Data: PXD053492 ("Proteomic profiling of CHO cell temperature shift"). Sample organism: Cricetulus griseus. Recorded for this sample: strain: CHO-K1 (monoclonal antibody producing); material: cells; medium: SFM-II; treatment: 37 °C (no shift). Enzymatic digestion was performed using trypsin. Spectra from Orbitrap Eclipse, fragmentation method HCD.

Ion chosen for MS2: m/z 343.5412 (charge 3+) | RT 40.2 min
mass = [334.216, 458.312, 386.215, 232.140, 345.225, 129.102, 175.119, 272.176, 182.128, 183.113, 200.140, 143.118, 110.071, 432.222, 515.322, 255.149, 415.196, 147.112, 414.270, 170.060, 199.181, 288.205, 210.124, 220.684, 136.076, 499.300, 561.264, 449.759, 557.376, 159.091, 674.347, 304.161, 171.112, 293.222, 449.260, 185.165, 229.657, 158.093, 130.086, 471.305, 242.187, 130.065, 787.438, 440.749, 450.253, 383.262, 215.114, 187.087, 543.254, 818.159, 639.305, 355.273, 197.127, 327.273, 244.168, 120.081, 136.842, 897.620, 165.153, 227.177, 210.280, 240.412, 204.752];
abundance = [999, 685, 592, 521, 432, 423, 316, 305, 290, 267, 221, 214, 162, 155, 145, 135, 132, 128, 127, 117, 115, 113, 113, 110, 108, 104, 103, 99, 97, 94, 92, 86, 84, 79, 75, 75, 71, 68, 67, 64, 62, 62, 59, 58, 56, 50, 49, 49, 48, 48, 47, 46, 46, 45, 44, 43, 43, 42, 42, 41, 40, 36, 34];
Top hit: LKLLEQER
Reliability: 90%
Chemical formula: C45H81N13O14; Precursor mass error: -0.8 ppm; Explained intensity: 15%; Cleavages seen: 6 of 7; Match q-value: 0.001; Stretches of unproven order: L1-K2
Interpreted peaks: {"y1-NH3": 158.093, "y1": 175.119, "b2": 242.187, "y2": 304.161, "a3": 327.273, "b3": 355.273, "y3-NH3": 415.196, "y3": 432.222, "y7-H2O^2": 449.260, "y7-NH3^2": 449.759, "y4-H2O": 543.254, "y4": 561.264, "y5": 674.347, "y6": 787.438}